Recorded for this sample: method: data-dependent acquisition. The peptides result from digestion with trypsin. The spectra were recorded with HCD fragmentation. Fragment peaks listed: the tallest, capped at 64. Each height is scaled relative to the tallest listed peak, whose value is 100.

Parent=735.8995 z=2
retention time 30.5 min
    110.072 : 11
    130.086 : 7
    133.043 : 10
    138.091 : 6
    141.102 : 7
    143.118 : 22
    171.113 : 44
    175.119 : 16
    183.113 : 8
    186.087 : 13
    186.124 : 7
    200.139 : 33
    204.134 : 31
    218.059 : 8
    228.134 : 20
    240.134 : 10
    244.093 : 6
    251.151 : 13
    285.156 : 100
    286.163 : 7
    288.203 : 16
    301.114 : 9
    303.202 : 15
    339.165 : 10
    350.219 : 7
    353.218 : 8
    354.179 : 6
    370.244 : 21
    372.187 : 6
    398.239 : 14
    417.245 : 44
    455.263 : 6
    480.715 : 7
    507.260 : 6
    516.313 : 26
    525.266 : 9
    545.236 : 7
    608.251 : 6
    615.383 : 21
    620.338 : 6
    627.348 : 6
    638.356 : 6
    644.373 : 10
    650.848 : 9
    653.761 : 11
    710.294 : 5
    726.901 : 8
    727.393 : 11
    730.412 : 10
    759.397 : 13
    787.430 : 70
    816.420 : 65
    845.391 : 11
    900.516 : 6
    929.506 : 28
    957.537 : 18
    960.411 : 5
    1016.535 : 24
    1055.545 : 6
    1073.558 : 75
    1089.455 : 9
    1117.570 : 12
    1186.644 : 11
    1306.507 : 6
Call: not identified